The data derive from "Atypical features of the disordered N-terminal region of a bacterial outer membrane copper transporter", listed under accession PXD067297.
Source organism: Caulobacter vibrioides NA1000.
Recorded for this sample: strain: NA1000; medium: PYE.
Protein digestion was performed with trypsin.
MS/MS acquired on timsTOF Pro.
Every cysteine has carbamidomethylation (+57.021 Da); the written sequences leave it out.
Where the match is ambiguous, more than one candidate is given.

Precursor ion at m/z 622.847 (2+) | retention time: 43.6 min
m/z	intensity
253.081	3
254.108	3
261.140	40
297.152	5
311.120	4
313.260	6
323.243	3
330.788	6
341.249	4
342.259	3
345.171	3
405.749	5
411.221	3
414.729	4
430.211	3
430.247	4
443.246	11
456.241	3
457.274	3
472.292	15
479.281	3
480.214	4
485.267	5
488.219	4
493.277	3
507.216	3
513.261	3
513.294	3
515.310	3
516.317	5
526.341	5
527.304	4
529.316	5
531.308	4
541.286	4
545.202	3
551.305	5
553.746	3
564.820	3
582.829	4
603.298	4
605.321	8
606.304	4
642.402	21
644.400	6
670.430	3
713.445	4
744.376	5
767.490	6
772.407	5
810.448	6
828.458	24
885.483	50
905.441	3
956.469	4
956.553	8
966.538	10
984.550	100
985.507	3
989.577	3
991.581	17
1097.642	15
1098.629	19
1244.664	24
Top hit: KLVMGIADGVLE (0.99)
Calculated monoisotopic mass: 1243.6846 Da
Intensity explained: 60%
Cleavages seen: 9 of 11
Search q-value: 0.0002
Source protein: 3-hydroxydecanoyl-[acyl-carrier-protein] dehydratase (fabA, B8GVZ8)
Position in protein: 136-147
Stretches of unproven order: K1-V3
Peak identities: 261.140: y2; 313.260: a3; 323.243: b3-H2O; 341.249: b3; 414.729: b8^2+; 443.246: b9^2+; 472.292: b4; 529.316: b5; 603.298: y6; 642.402: b6; 713.445: b7; 810.448: b8-H2O; 828.458: b8; 885.483: b9; 956.553: a10; 966.538: b10-H2O; 984.550: b10; 985.507: y10-H2O; 1097.642: b11